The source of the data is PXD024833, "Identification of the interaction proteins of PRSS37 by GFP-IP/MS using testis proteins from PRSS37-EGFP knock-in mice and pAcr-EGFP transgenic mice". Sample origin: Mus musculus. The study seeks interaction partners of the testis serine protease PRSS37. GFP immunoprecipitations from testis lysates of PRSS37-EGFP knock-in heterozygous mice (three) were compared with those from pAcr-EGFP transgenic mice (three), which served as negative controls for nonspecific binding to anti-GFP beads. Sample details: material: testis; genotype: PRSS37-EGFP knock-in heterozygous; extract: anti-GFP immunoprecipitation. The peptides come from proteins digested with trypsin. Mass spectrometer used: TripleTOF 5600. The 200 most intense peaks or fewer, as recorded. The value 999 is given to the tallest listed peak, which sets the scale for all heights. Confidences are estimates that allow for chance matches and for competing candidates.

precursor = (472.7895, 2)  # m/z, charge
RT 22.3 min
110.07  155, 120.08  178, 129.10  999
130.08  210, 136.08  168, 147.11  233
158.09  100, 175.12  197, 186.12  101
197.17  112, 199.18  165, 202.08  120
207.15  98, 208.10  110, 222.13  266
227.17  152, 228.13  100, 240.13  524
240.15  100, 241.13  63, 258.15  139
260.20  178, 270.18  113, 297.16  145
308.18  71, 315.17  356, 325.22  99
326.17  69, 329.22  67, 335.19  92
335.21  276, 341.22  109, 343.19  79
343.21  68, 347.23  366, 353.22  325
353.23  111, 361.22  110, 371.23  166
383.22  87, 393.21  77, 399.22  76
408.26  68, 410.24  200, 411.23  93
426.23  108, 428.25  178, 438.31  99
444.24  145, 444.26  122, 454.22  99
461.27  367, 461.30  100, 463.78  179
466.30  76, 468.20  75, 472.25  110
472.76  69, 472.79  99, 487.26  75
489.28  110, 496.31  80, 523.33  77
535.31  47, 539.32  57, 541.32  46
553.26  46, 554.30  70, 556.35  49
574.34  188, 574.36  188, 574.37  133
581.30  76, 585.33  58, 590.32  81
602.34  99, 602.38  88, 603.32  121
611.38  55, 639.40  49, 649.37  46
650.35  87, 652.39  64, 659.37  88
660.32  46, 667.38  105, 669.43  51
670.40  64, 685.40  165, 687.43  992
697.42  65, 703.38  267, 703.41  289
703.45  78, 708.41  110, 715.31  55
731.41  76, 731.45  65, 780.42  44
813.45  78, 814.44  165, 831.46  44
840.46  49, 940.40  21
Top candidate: EKLINSLK [firm, 99%]
Modifications: none; Precursor error: -6.1 ppm; Cleavages seen: 6 of 7; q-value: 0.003; From protein: Golgin subfamily A member 5 (Golga5, Q9QYE6); Protein positions: 441-448; Protein's organism: Mus musculus; Neutral mass: 943.564 Da; Order taken from the database: E1-K2
Peak annotations: 129.10 y1-H2O; 130.08 y1-NH3; 147.11 y1; 240.13 b2-H2O; 258.15 b2; 260.20 y2; 315.17 int. INS; 329.22 y3-H2O; 335.21 y6-H2O^2; 347.23 y3; 353.22 b3-H2O; 371.23 b3; 428.25 int. LINS; 444.24 y4-NH3; 461.27 y4; 463.78 prec-H2O^2; 466.30 b4-H2O; 472.79 prec^2; 556.35 y5-H2O; 574.36 y5; 667.38 b6-H2O; 669.43 y6-H2O; 685.40 b6; 687.43 y6